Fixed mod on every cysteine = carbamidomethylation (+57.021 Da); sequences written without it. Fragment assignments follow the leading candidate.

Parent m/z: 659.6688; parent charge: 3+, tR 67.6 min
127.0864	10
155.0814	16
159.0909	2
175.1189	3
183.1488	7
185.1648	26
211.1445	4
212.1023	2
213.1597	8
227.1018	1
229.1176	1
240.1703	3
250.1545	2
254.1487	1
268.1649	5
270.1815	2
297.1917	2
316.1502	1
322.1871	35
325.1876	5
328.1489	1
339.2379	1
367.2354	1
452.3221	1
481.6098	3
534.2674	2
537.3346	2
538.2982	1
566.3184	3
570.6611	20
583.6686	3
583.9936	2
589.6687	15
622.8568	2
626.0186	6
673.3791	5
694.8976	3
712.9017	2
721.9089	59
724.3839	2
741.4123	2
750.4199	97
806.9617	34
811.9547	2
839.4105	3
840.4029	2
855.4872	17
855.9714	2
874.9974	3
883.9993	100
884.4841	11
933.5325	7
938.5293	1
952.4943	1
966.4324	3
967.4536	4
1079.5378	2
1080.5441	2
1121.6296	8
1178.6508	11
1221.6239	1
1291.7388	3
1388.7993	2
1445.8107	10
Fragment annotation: 175.1189 is y1+; 538.2982 is y4+; 724.3839 is y5+; 839.4105 is y6+; 952.4943 is y7+; 1221.6239 is y10+; 229.1176 is b2+; 316.1502 is b3+; 159.0909 is immonium W
Rank 1: LN[+0.9840]SLPETPATIDWSLYR
Certainty: 70%

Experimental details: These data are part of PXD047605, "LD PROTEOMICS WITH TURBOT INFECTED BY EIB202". Sample from Scophthalmus maximus. Conditions of this sample: material: liver lipid droplets; time: 48 hours post-injection; treatment: PBS injection (control). Proteolysis: trypsin. Fragmentation: HCD; instrument: Q Exactive HF.